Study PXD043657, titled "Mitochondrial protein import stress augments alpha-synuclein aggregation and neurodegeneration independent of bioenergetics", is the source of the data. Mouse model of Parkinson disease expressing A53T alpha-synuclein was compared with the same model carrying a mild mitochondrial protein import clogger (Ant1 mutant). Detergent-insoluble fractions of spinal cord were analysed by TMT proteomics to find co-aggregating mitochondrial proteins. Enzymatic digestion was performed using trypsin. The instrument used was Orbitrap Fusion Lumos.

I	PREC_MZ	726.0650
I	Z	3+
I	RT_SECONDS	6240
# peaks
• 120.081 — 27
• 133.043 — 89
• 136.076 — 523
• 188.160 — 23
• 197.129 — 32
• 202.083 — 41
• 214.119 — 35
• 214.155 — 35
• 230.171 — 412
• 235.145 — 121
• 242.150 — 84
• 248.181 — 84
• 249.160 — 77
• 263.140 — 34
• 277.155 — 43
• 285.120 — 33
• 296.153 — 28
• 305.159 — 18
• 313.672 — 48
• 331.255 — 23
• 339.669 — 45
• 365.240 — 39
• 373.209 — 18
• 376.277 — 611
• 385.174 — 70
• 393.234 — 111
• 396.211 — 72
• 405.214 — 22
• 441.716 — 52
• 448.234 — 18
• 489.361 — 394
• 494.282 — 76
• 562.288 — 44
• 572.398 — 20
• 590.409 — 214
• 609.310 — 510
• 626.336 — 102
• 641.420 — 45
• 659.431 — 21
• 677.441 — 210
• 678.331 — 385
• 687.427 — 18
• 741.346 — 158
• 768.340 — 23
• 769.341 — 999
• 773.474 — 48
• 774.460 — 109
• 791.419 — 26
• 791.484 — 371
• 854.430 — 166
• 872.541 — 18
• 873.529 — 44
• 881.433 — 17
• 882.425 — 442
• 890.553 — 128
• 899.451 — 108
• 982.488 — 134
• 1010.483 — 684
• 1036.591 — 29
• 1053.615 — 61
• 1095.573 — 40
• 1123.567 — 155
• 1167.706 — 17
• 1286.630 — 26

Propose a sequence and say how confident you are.
(tmt)-YTDC(cam)LQLYVNSTLK(tmt)
Confidence: 99%

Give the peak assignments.
* 133.043 = imm C(cam)
* 136.076 = imm Y
* 202.083 = internal-NS
* 214.119 = internal-VN
* 214.155 = internal-LQ-CO
* 230.171 = tag ion
* 235.145 = internal-YV-CO
* 242.150 = internal-LQ
* 249.160 = internal-LY-CO
* 263.140 = internal-YV
* 277.155 = internal-LY
* 365.240 = a1
* 376.277 = y1
* 393.234 = b1
* 405.214 = internal-QLY
* 489.361 = y2
* 494.282 = b2
* 572.398 = y3-H2O
* 590.409 = y3
* 609.310 = b3
* 659.431 = y4-H2O
* 677.441 = y4
* 741.346 = a4
* 769.341 = b4
* 773.474 = y5-H2O
* 774.460 = y5-NH3
* 791.484 = y5
* 854.430 = a5
* 872.541 = y6-H2O
* 873.529 = y6-NH3
* 882.425 = b5
* 890.553 = y6
* 982.488 = a6
* 1010.483 = b6
* 1036.591 = y7-NH3
* 1053.615 = y7
* 1095.573 = a7
* 1123.567 = b7
* 1286.630 = b8

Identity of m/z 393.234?
m/z 393.234, ion b1, the first residue (Y), charge 1+.

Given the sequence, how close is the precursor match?
Taking 726.0623 as the calculated m/z, the error equals +3.7 ppm.

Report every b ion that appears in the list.
b1, b2, b3, b4, b5, b6, b7 and b8.

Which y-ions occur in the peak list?
y1, y2, y3, y4, y5, y6 and y7.